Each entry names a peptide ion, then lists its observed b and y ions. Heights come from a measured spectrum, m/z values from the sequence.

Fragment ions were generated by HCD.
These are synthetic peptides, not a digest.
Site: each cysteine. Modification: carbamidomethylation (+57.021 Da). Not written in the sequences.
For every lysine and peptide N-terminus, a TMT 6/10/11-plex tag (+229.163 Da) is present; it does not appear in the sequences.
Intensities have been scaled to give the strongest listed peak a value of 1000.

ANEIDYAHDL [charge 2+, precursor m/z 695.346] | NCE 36
247.129=20 [y2] 301.207=70 [b1] 384.188=320 [y3] 415.250=70 [b2]
455.225=40 [y4] 544.293=290 [b3] 572.285=40 [b8(2+)] 618.288=30 [y5]
629.799=130 [b9(2+)] 657.377=110 [b4] 733.315=10 [y6] 772.404=1000 [b5]
935.467=400 [b6] 1006.504=410 [b7]

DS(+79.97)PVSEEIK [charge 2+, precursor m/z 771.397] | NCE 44
345.197=1000 [b1] 376.276=920 [y1] 467.276=50 [y6(2+)] 489.360=320 [y2]
512.195=70 [b2] 618.402=170 [y3] 708.317=20 [b4] 747.445=80 [y4]
834.477=180 [y5] 933.545=30 [y6] 1030.598=120 [y7]

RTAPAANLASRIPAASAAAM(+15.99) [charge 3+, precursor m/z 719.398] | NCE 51
166.053=1000 [y1] 193.639=30 [b1(2+)] 237.090=290 [y2] 244.163=30 [b2(2+)]
279.682=20 [b3(2+)] 308.127=20 [y3] 328.208=90 [b4(2+)] 363.727=130 [b5(2+)]
386.271=120 [b1] 399.245=80 [b6(2+)] 456.267=490 [b7(2+)] 487.319=50 [b2]
512.809=180 [b8(2+)] 548.327=140 [b9(2+)] 558.356=60 [b3] 591.843=70 [b10(2+)]
655.409=60 [b4] 669.894=120 [b11(2+)] 726.446=100 [b5] 797.483=110 [b6]
810.481=40 [b14(2+)] 911.526=180 [b7] 1024.610=30 [b8] 1095.647=30 [b9]
1182.679=40 [b10]

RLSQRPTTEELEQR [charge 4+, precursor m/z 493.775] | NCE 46
175.119=770 [y1] 193.639=170 [b1(2+)] 250.181=20 [b2(2+)] 273.156=10 [y4(2+)]
290.854=30 [b5(3+)] 293.697=70 [b3(2+)] 303.178=1000 [y2] 323.205=10 [b6(3+)]
356.887=10 [b7(3+)] 357.727=210 [b4(2+)] 386.271=80 [b1] 390.570=30 [b8(3+)]
432.220=430 [y3] 433.584=180 [b9(3+)] 435.777=90 [b5(2+)] 476.598=150 [b10(3+)]
484.304=20 [b6(2+)] 514.293=20 [b11(3+)] 534.827=20 [b7(2+)] 545.304=390 [y4]
557.307=30 [b12(3+)] 585.351=40 [b8(2+)] 586.387=50 [b3] 629.823=10 [y10(2+)]
649.873=240 [b9(2+)] 674.347=210 [y5] 714.394=200 [b10(2+)] 737.368=20 [y12(2+)]
770.936=10 [b11(2+)] 793.910=20 [y13(2+)] 803.389=90 [y6] 904.437=50 [y7]
1005.485=30 [y8] 1102.537=50 [y9]

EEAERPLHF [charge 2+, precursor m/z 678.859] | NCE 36
166.086=41 [y1] 257.145=62 [y4(2+)] 303.145=845 [y2] 359.213=402 [b1]
416.229=52 [y3] 422.722=320 [b5(2+)] 488.255=454 [b2] 513.282=474 [y4]
527.790=196 [b7(2+)] 559.292=412 [b3] 596.320=1000 [b8(2+)] 669.383=381 [y5]
688.335=639 [b4] 798.426=103 [y6] 844.436=227 [b5] 869.463=495 [y7]
998.505=485 [y8]

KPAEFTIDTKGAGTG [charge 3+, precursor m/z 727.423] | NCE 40
177.087=70 [y2] 234.108=30 [y3] 294.218=370 [b1(2+)] 342.744=70 [b2(2+)]
378.263=220 [b3(2+)] 442.784=1000 [b4(2+)] 516.318=550 [b5(2+)] 566.842=490 [b6(2+)]
587.428=630 [b1] 623.384=70 [b7(2+)] 680.897=320 [b8(2+)] 684.481=10 [b2]
719.425=150 [y6] 731.421=60 [b9(2+)] 755.518=50 [b3] 820.473=360 [y7]
884.561=150 [b4] 910.050=10 [b10(2+)] 935.500=270 [y8] 1031.629=60 [b5]
1048.584=90 [y9] 1132.677=60 [b6] 1149.631=80 [y10] 1245.761=20 [b7]
1296.700=40 [y11] 1360.788=80 [b8] 1496.779=10 [y13] 1593.832=50 [y14]